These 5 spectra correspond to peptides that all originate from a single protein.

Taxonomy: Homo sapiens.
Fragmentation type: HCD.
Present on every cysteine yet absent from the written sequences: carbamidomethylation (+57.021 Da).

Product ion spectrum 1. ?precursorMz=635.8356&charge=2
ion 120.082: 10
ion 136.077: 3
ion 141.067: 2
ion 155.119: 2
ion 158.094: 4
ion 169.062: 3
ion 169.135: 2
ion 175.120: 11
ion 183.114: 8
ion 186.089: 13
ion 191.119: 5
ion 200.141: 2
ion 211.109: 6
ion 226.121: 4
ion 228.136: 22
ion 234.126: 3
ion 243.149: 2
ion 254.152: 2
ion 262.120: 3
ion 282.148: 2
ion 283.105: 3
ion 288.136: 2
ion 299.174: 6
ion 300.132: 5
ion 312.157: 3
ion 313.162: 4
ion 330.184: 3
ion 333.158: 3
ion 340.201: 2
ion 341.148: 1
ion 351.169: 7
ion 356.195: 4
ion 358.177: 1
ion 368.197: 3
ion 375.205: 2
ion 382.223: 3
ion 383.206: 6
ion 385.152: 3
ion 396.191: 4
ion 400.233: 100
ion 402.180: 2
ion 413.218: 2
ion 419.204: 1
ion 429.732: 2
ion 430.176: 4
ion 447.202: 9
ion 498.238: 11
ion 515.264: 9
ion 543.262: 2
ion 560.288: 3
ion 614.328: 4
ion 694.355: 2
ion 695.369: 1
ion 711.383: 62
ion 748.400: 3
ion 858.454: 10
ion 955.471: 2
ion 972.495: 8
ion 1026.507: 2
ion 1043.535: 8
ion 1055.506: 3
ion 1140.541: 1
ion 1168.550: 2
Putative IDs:
* INANFPVDPQR (0.99)
Annotation:
ion 120.082: 10 imm. F
ion 136.077: 3 none
ion 141.067: 2 none
ion 155.119: 2 none
ion 158.094: 4 y1-17
ion 169.062: 3 none
ion 169.135: 2 none
ion 175.120: 11 y1
ion 183.114: 8 none
ion 186.089: 13 internal NA
ion 191.119: 5 none
ion 200.141: 2 a2
ion 211.109: 6 b2-17
ion 226.121: 4 internal PQ
ion 228.136: 22 b2
ion 234.126: 3 internal NF-28
ion 243.149: 2 none
ion 254.152: 2 none
ion 262.120: 3 internal NF
ion 282.148: 2 b3-17
ion 283.105: 3 none
ion 288.136: 2 none
ion 299.174: 6 b3
ion 300.132: 5 internal NAN
ion 312.157: 3 internal PVD
ion 313.162: 4 none
ion 330.184: 3 none
ion 333.158: 3 internal ANF
ion 340.201: 2 none
ion 341.148: 1 internal DPQ
ion 351.169: 7 none
ion 356.195: 4 y6^2
ion 358.177: 1 none
ion 368.197: 3 none
ion 375.205: 2 none
ion 382.223: 3 y3-18
ion 383.206: 6 y3-17
ion 385.152: 3 none
ion 396.191: 4 b4-17
ion 400.233: 100 y3
ion 402.180: 2 none
ion 413.218: 2 b4
ion 419.204: 1 none
ion 429.732: 2 y7^2
ion 430.176: 4 none
ion 447.202: 9 internal NANF
ion 498.238: 11 y4-17
ion 515.264: 9 y4
ion 543.262: 2 b5-17
ion 560.288: 3 b5
ion 614.328: 4 y5
ion 694.355: 2 y6-17
ion 695.369: 1 none
ion 711.383: 62 y6
ion 748.400: 3 none
ion 858.454: 10 y7
ion 955.471: 2 y8-17
ion 972.495: 8 y8
ion 1026.507: 2 y9-17
ion 1043.535: 8 y9
ion 1055.506: 3 none
ion 1140.541: 1 none
ion 1168.550: 2 none

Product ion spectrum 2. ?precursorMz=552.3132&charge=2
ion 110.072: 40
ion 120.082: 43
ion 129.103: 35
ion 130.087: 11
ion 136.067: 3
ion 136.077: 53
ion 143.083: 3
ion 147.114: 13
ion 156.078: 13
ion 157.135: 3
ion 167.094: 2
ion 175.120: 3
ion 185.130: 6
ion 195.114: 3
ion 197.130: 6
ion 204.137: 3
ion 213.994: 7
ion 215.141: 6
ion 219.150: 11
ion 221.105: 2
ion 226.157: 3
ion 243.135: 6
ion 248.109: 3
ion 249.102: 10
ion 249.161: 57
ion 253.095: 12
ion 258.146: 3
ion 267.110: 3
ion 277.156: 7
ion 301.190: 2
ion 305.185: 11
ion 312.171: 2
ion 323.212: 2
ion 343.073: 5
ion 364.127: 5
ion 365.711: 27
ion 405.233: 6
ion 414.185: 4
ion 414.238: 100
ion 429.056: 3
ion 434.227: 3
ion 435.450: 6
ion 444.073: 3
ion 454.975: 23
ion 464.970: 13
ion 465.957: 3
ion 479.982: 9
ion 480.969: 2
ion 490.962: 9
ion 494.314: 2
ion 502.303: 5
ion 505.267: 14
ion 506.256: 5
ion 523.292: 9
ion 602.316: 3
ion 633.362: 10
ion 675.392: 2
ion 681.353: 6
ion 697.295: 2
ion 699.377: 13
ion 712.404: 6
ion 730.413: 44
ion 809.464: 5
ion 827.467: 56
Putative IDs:
* YLPPKAETGK (0.99)
Annotation:
ion 110.072: 40 none
ion 120.082: 43 none
ion 129.103: 35 y1-18
ion 130.087: 11 y1-17
ion 136.067: 3 none
ion 136.077: 53 imm. Y
ion 143.083: 3 none
ion 147.114: 13 y1
ion 156.078: 13 none
ion 157.135: 3 none
ion 167.094: 2 none
ion 175.120: 3 none
ion 185.130: 6 none
ion 195.114: 3 internal PP
ion 197.130: 6 none
ion 204.137: 3 y2
ion 213.994: 7 none
ion 215.141: 6 none
ion 219.150: 11 none
ion 221.105: 2 none
ion 226.157: 3 internal PK
ion 243.135: 6 none
ion 248.109: 3 none
ion 249.102: 10 none
ion 249.161: 57 a2
ion 253.095: 12 none
ion 258.146: 3 none
ion 267.110: 3 none
ion 277.156: 7 b2
ion 301.190: 2 none
ion 305.185: 11 y3
ion 312.171: 2 none
ion 323.212: 2 internal PPK
ion 343.073: 5 none
ion 364.127: 5 none
ion 365.711: 27 y7^2
ion 405.233: 6 y8-18^2
ion 414.185: 4 none
ion 414.238: 100 y8^2
ion 429.056: 3 none
ion 434.227: 3 y4
ion 435.450: 6 none
ion 444.073: 3 none
ion 454.975: 23 none
ion 464.970: 13 none
ion 465.957: 3 none
ion 479.982: 9 none
ion 480.969: 2 none
ion 490.962: 9 none
ion 494.314: 2 none
ion 502.303: 5 none
ion 505.267: 14 y5
ion 506.256: 5 none
ion 523.292: 9 internal PPKAE
ion 602.316: 3 none
ion 633.362: 10 y6
ion 675.392: 2 none
ion 681.353: 6 none
ion 697.295: 2 none
ion 699.377: 13 none
ion 712.404: 6 y7-18
ion 730.413: 44 y7
ion 809.464: 5 y8-18
ion 827.467: 56 y8

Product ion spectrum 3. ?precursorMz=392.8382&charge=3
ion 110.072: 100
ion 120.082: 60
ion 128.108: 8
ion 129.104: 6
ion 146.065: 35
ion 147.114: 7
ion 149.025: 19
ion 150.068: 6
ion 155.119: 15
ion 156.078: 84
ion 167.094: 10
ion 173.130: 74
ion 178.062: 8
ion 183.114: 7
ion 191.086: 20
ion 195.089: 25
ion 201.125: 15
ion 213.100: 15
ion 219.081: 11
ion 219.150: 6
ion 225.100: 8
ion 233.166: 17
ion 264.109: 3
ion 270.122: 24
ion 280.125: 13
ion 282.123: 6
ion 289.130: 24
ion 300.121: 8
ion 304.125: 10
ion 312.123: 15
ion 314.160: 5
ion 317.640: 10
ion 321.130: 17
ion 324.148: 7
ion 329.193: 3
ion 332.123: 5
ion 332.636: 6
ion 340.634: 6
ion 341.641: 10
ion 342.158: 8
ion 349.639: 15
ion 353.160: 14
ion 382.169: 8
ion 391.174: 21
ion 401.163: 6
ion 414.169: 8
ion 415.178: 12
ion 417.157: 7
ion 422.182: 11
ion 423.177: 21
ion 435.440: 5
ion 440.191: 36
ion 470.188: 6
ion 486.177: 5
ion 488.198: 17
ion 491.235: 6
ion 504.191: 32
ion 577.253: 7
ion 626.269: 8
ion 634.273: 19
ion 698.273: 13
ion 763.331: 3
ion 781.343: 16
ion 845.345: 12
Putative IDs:
* MSIFGHSM[Oxidation]GGH (0.99)
Annotation:
ion 110.072: 100 imm. H
ion 120.082: 60 imm. F
ion 128.108: 8 none
ion 129.104: 6 none
ion 146.065: 35 none
ion 147.114: 7 none
ion 149.025: 19 none
ion 150.068: 6 none
ion 155.119: 15 none
ion 156.078: 84 y1
ion 167.094: 10 none
ion 173.130: 74 internal SI-28
ion 178.062: 8 none
ion 183.114: 7 internal SI-18
ion 191.086: 20 a2
ion 195.089: 25 y2-18
ion 201.125: 15 internal SI
ion 213.100: 15 y2
ion 219.081: 11 b2
ion 219.150: 6 none
ion 225.100: 8 internal HS
ion 233.166: 17 none
ion 264.109: 3 internal GHS-18
ion 270.122: 24 y3
ion 280.125: 13 none
ion 282.123: 6 internal GHS
ion 289.130: 24 y6-64^2
ion 300.121: 8 none
ion 304.125: 10 none
ion 312.123: 15 y6-18^2
ion 314.160: 5 none
ion 317.640: 10 y7-64^2
ion 321.130: 17 y6^2
ion 324.148: 7 none
ion 329.193: 3 none
ion 332.123: 5 none
ion 332.636: 6 none
ion 340.634: 6 y7-18^2
ion 341.641: 10 none
ion 342.158: 8 internal FGH
ion 349.639: 15 y7^2
ion 353.160: 14 y4-64
ion 382.169: 8 none
ion 391.174: 21 y8-64^2
ion 401.163: 6 none
ion 414.169: 8 y8-18^2
ion 415.178: 12 none
ion 417.157: 7 y4
ion 422.182: 11 none
ion 423.177: 21 y8^2
ion 435.440: 5 none
ion 440.191: 36 y5-64
ion 470.188: 6 none
ion 486.177: 5 y5-18
ion 488.198: 17 none
ion 491.235: 6 none
ion 504.191: 32 y5
ion 577.253: 7 y6-64
ion 626.269: 8 none
ion 634.273: 19 y7-64
ion 698.273: 13 y7
ion 763.331: 3 none
ion 781.343: 16 y8-64
ion 845.345: 12 y8

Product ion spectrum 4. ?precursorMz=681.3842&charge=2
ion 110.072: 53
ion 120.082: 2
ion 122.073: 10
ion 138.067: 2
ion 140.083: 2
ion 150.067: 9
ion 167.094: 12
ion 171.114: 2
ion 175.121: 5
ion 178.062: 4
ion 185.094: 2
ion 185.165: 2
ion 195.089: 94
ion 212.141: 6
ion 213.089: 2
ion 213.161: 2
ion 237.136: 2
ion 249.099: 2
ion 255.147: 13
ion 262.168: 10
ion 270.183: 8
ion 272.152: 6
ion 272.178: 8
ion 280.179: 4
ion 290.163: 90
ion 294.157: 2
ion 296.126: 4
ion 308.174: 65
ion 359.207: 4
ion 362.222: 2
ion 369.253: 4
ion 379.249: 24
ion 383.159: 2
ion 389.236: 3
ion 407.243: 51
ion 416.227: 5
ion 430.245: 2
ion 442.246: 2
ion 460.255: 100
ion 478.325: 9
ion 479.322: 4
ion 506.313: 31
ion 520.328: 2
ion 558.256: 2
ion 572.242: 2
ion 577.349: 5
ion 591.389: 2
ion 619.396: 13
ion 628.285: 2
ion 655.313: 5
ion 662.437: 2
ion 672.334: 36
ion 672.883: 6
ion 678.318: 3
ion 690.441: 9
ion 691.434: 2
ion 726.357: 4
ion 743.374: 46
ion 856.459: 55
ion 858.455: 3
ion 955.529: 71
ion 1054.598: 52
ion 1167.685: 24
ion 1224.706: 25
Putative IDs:
* HGLVVIAPDTSPR (0.99)
Annotation:
ion 110.072: 53 imm. H
ion 120.082: 2 none
ion 122.073: 10 none
ion 138.067: 2 none
ion 140.083: 2 none
ion 150.067: 9 none
ion 167.094: 12 a2
ion 171.114: 2 internal GL
ion 175.121: 5 y1
ion 178.062: 4 none
ion 185.094: 2 internal SP
ion 185.165: 2 internal LV-28
ion 195.089: 94 b2
ion 212.141: 6 none
ion 213.089: 2 internal PD
ion 213.161: 2 internal LV
ion 237.136: 2 none
ion 249.099: 2 none
ion 255.147: 13 y2-17
ion 262.168: 10 none
ion 270.183: 8 internal GLV
ion 272.152: 6 none
ion 272.178: 8 none
ion 280.179: 4 a3
ion 290.163: 90 b3-18
ion 294.157: 2 none
ion 296.126: 4 none
ion 308.174: 65 b3
ion 359.207: 4 y3
ion 362.222: 2 none
ion 369.253: 4 internal GLVV
ion 379.249: 24 a4
ion 383.159: 2 none
ion 389.236: 3 b4-18
ion 407.243: 51 b4
ion 416.227: 5 none
ion 430.245: 2 none
ion 442.246: 2 y4-18
ion 460.255: 100 y4
ion 478.325: 9 none
ion 479.322: 4 none
ion 506.313: 31 b5
ion 520.328: 2 none
ion 558.256: 2 y5-17
ion 572.242: 2 none
ion 577.349: 5 none
ion 591.389: 2 none
ion 619.396: 13 b6
ion 628.285: 2 none
ion 655.313: 5 y6-17
ion 662.437: 2 a7
ion 672.334: 36 y6
ion 672.883: 6 none
ion 678.318: 3 none
ion 690.441: 9 b7
ion 691.434: 2 none
ion 726.357: 4 none
ion 743.374: 46 y7
ion 856.459: 55 y8
ion 858.455: 3 none
ion 955.529: 71 y9
ion 1054.598: 52 y10
ion 1167.685: 24 y11
ion 1224.706: 25 y12

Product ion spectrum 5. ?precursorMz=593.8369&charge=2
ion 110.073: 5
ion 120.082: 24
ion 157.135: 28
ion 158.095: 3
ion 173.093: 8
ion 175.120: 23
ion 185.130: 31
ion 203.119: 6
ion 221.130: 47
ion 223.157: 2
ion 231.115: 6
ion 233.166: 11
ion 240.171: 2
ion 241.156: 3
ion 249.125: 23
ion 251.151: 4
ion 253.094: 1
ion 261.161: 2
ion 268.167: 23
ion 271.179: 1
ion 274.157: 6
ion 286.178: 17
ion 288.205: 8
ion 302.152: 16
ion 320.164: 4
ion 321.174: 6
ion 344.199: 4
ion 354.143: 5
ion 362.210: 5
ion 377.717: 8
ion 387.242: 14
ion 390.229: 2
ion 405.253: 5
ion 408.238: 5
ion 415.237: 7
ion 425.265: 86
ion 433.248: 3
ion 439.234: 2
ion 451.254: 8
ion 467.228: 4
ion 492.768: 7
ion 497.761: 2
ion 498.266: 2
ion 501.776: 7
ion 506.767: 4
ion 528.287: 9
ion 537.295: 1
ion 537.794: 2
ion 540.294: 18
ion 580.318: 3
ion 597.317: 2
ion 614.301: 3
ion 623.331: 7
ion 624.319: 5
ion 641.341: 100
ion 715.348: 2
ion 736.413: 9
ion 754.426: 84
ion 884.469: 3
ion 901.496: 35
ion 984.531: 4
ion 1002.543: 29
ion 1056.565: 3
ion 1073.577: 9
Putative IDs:
* IATFITDHIR (0.99)
Annotation:
ion 110.073: 5 imm. H
ion 120.082: 24 imm. F
ion 157.135: 28 a2
ion 158.095: 3 y1-17
ion 173.093: 8 internal AT
ion 175.120: 23 y1
ion 185.130: 31 b2
ion 203.119: 6 none
ion 221.130: 47 internal TF-28
ion 223.157: 2 internal HI-28
ion 231.115: 6 internal TF-18
ion 233.166: 11 internal FI-28
ion 240.171: 2 none
ion 241.156: 3 none
ion 249.125: 23 internal TF
ion 251.151: 4 internal HI
ion 253.094: 1 internal DH
ion 261.161: 2 internal FI
ion 268.167: 23 b3-18
ion 271.179: 1 y2-17
ion 274.157: 6 none
ion 286.178: 17 b3
ion 288.205: 8 y2
ion 302.152: 16 internal ATF-18
ion 320.164: 4 internal ATF
ion 321.174: 6 y5^2
ion 344.199: 4 internal TFI-18
ion 354.143: 5 internal TDH
ion 362.210: 5 internal TFI
ion 377.717: 8 y6^2
ion 387.242: 14 none
ion 390.229: 2 none
ion 405.253: 5 a4
ion 408.238: 5 y3-17
ion 415.237: 7 b4-18
ion 425.265: 86 y3
ion 433.248: 3 b4
ion 439.234: 2 none
ion 451.254: 8 y7^2
ion 467.228: 4 internal ITDH
ion 492.768: 7 y8-18^2
ion 497.761: 2 none
ion 498.266: 2 none
ion 501.776: 7 y8^2
ion 506.767: 4 none
ion 528.287: 9 y9-18^2
ion 537.295: 1 y9^2
ion 537.794: 2 y9^2+i
ion 540.294: 18 y4
ion 580.318: 3 none
ion 597.317: 2 none
ion 614.301: 3 none
ion 623.331: 7 y5-18
ion 624.319: 5 y5-17
ion 641.341: 100 y5
ion 715.348: 2 none
ion 736.413: 9 y6-18
ion 754.426: 84 y6
ion 884.469: 3 y7-17
ion 901.496: 35 y7
ion 984.531: 4 y8-18
ion 1002.543: 29 y8
ion 1056.565: 3 none
ion 1073.577: 9 y9

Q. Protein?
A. S-formylglutathione hydrolase (ESD, P10768).

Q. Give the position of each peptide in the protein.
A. YLPPKAETGK (35-44), HGLVVIAPDTSPR (74-86), INANFPVDPQR (132-142), MSIFGHSMGGH (143-153), IATFITDHIR (265-274).

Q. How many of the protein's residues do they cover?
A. Residue count: 55 covered of 282 total (20%).